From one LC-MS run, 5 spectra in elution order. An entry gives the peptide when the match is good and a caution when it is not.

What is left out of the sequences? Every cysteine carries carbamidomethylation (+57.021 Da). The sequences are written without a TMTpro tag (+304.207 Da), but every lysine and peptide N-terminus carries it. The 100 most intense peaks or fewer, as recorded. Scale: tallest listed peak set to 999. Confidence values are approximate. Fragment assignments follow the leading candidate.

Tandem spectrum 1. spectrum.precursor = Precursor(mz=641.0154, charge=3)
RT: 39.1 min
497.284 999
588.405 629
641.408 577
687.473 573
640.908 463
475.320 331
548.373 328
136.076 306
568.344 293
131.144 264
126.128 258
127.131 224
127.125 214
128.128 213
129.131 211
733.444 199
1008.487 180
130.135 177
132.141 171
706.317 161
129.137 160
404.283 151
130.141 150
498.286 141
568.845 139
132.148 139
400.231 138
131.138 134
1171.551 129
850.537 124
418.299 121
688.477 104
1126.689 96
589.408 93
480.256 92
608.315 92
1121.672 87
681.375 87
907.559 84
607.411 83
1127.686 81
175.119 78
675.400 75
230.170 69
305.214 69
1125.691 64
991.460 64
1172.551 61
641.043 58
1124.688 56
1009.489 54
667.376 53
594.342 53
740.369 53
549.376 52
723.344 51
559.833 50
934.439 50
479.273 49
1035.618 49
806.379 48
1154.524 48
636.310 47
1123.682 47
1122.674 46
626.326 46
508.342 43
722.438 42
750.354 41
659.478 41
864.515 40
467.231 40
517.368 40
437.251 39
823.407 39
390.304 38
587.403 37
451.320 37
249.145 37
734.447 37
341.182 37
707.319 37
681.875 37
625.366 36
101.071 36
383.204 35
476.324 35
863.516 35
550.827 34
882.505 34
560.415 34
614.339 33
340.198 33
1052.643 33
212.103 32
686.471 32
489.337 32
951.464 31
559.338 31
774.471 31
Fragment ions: no assignments
Possible peptides: unassigned
Neutral mass: 1920.024 Da

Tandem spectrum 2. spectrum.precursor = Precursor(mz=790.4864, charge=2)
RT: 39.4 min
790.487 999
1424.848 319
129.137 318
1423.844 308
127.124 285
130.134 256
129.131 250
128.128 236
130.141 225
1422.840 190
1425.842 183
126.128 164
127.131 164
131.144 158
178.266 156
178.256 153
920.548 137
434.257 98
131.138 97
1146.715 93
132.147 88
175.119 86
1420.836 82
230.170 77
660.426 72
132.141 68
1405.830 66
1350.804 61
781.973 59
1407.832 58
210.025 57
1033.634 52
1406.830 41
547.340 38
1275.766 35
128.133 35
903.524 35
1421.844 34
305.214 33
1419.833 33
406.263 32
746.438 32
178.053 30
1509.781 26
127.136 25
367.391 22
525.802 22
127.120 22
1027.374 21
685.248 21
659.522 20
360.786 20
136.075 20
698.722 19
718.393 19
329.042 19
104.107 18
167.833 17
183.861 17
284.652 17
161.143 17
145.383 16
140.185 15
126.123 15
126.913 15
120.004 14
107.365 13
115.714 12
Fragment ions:
m/z 126.123: reporter
m/z 126.128: reporter
m/z 127.120: reporter
m/z 127.124: reporter
m/z 127.131: reporter
m/z 127.136: reporter
m/z 128.128: reporter
m/z 128.133: reporter
m/z 129.131: reporter
m/z 129.137: reporter
m/z 130.134: reporter
m/z 130.141: reporter
m/z 131.138: reporter
m/z 131.144: reporter
m/z 132.141: reporter
m/z 132.147: reporter
m/z 175.119: y1
m/z 305.214: whole tag
m/z 406.263: a1
m/z 434.257: b1
m/z 547.340: b2
m/z 660.426: b3
m/z 746.438: internal-PTKD
m/z 781.973: prec-NH3 2+
m/z 790.487: prec 2+
m/z 903.524: y5-NH3
m/z 920.548: y5
m/z 1033.634: y6
m/z 1146.715: y7
Possible peptides:
1) ELLPTKDR, fair, 65%
Neutral mass: 1578.958 Da

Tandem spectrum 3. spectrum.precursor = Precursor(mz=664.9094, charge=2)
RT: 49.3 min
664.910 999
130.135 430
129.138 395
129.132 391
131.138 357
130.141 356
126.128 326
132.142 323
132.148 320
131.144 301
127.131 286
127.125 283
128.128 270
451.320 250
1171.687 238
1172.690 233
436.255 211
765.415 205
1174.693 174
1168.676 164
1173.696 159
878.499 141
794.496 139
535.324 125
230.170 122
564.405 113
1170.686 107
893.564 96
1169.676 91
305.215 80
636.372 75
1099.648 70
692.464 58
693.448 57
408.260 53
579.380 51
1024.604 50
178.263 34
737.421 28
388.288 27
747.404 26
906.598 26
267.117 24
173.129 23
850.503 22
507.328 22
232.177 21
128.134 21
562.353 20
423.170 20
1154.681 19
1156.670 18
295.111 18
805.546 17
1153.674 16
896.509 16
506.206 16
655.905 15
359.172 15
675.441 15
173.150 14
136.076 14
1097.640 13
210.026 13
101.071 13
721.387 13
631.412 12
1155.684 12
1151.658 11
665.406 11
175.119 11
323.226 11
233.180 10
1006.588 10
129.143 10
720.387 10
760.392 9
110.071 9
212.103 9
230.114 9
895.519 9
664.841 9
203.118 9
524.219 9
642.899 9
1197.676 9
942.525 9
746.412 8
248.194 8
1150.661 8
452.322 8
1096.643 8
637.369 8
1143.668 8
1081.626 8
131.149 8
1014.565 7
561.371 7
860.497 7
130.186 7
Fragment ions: no assignments
Possible peptides: none found
Neutral mass: 1327.804 Da

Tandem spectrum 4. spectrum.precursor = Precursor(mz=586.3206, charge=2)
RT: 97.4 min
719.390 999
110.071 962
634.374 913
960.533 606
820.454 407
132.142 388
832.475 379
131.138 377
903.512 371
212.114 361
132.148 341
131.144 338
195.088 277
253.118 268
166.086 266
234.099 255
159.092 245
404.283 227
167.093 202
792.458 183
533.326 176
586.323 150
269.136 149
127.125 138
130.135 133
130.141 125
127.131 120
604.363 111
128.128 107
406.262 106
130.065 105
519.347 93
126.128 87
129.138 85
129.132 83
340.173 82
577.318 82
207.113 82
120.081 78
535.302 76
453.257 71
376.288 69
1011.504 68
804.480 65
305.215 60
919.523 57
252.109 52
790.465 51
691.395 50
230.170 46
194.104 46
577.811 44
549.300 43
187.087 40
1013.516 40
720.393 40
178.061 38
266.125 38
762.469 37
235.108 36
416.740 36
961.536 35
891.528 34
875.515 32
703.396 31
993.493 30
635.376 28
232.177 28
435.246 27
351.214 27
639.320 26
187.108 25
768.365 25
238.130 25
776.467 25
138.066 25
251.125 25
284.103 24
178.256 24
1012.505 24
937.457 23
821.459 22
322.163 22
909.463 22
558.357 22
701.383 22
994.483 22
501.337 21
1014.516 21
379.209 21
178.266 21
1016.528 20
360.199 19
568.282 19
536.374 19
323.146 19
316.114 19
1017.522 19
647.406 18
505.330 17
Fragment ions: no assignments
Possible peptides: unassigned
Neutral mass: 1170.627 Da

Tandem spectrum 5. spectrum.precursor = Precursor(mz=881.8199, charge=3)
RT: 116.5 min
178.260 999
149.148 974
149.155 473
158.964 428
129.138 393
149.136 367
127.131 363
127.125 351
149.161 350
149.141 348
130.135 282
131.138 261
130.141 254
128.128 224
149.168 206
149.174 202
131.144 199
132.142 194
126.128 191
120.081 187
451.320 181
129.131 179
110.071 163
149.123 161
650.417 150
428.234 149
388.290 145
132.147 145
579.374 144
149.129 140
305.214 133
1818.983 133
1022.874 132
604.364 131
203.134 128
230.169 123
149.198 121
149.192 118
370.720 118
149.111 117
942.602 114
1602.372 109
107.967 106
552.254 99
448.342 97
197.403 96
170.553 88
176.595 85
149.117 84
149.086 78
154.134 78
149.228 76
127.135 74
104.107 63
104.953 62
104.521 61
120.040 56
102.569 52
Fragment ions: no assignments
Possible peptides: no confident match
Neutral mass: 2642.438 Da

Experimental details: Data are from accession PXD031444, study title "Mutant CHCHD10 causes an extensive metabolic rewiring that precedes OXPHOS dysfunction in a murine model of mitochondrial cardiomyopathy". The sample material stems from Mus musculus. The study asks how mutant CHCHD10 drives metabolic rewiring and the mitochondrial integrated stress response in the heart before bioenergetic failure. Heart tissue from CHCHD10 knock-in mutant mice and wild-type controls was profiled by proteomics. Protease for the digest: trypsin. The instrument was Orbitrap Fusion Lumos, and the fragmentation method was HCD.